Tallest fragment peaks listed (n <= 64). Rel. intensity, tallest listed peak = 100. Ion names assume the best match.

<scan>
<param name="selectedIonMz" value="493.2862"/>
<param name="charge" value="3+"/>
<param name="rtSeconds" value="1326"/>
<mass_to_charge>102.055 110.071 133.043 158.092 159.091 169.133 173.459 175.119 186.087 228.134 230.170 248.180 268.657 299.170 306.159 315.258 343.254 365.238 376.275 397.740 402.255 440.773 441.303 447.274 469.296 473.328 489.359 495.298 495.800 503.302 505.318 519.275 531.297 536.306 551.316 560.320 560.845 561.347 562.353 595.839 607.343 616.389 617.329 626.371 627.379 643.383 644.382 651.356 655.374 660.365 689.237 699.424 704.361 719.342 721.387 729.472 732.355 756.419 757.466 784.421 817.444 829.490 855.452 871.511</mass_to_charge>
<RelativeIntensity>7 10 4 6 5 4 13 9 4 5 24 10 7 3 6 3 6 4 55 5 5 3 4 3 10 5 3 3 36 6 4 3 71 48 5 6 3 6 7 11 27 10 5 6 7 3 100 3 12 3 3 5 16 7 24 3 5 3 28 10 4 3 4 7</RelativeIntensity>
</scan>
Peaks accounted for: immonium E 102.06 | immonium C(cam) 133.04 | internal NA-28 158.09 | internal NA 186.09 | internal LN 228.13 | intact tag 230.17 | y(2)^2 268.66 | internal LNA 299.17 | y(1) 376.28 | b(2) 402.26 | a(3) 503.30 | y(2)-17 519.28 | b(3) 531.30 | y(2) 536.31 | y(3) 607.34 | a(4) 616.39 | b(4)-18 626.37 | b(4) 644.38 | y(4)-17 704.36 | y(4) 721.39 | a(5) 729.47 | b(5) 757.47 | y(5)-17 817.44 | b(6) 871.51
Candidate: (tmt)-TAELLNAC(cam)K(tmt) (confidence 99%)
Formula: C58[13C]8H114N14[15N]2O19S
Intensity explained: 65%
Bond coverage: 7 of 8
Protein match: Aspartate--tRNA ligase, mitochondrial (DARS2, Q6PI48)
Residues: 145-153
Precursor neutral mass: 1476.837 Da

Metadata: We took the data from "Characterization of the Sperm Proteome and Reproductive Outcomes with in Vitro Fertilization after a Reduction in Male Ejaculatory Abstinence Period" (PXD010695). Sample: Homo sapiens. Experimental condition: material: sperm from semen; clinical group: normal. The digesting enzyme was trypsin. Tandem mass spectra were obtained on Orbitrap Fusion by means of HCD fragmentation.